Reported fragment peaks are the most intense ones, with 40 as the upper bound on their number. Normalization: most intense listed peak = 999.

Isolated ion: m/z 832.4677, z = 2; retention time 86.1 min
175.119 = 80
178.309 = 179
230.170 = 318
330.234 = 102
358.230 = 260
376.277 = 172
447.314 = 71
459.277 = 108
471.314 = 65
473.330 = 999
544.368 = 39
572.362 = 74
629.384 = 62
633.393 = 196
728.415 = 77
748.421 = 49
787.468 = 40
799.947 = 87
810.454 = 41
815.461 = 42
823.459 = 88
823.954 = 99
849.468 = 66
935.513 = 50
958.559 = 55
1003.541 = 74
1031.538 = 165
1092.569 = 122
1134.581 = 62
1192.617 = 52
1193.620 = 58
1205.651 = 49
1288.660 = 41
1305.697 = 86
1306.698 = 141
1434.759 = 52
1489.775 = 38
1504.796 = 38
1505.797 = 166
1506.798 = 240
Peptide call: [+229.1629]-QTIGWTDWAK[+229.1629]
Probability correct: 99%
Formula: C72[13C]8H120N16[15N]2O20
Calculated mass: 1662.9135 Da
Precursor error: +4.4 ppm
Explained intensity: 50%
Organism: Arabidopsis thaliana
Neutral mass: 1662.921 Da
Peak assignments: y1 = 376.277 | y2 = 447.314 | y3 = 633.393 | y4 = 748.421 | y5 = 849.468 | y7 = 1092.569 | y8 = 1205.651 | y9 = 1306.698 | b1 = 358.230 | b2 = 459.277 | b3 = 572.362 | b4 = 629.384 | b5 = 815.461 | b7 = 1031.538 | b9 = 1288.660 | a1 = 330.234 | a3 = 544.368 | a5 = 787.468 | a7 = 1003.541 | precursor-H2O++ = 823.459 | precursor-NH3++ = 823.954 | whole tag = 230.170

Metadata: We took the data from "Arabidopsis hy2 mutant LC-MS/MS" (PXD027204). The sample derives from Arabidopsis thaliana. Recorded for this sample: strain: Col-4; material: seedlings; genotype: wild type; medium: half-strength Murashige and Skoog, 1% sucrose, agar; fraction: 5. enzyme=trypsin. Mass spectrometer: Orbitrap Fusion Lumos. Fragmentation method: HCD.